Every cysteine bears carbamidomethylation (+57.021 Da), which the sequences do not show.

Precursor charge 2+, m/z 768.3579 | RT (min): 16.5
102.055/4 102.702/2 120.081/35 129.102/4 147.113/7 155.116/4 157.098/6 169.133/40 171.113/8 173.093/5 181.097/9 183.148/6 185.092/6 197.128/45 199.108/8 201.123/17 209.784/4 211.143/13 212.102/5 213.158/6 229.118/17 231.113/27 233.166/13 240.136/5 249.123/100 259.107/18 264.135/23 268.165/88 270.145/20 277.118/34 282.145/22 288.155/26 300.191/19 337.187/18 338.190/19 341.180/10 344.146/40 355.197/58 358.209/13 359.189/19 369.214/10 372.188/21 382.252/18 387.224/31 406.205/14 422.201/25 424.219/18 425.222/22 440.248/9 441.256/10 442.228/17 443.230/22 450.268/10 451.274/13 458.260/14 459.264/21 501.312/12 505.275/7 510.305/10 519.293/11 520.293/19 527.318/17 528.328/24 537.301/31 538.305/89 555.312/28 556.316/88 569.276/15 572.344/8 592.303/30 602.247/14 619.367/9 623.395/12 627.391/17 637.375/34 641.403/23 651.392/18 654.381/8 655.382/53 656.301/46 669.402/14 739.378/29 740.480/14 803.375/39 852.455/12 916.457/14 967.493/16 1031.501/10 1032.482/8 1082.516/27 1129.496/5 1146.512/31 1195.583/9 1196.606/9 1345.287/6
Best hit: EFLDDLFSFM[Oxidation]QK
Est. probability: 99%
Modified residues: oxidation on M10
Calculated mass: 1534.7014 Da
Error: -0.1 ppm
Explained intensity: 28%
Bonds covered: 8 of 11
Measured neutral mass: 1534.701 Da
Residues the ladder does not order: E1-F2, M10-Q11
Matched peaks:
* 249.123 = a2
* 656.301 = y5
* 344.146 = int(LDD)
* 803.375 = y6
* 120.081 = immonium F
* 277.118 = b2
* 1146.512 = y9
* 739.378 = y6-CH4SO
* 1082.516 = y9-CH4SO
* 422.201 = y3
* 372.188 = b3-H2O
* 259.107 = b2-H2O
* 967.493 = y8-CH4SO
* 569.276 = y4
* 916.457 = y7
* 602.247 = b5-H2O
* 358.209 = y3-CH4SO
* 852.455 = y7-CH4SO
* 505.275 = y4-CH4SO
* 147.113 = y1
* 1129.496 = y9-NH3
* 129.102 = y1-H2O
* 102.055 = a1

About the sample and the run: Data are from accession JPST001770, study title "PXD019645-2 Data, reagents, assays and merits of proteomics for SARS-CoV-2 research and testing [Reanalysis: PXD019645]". The sample was digested using trypsin. Tandem mass spectra were obtained on Orbitrap Fusion Lumos.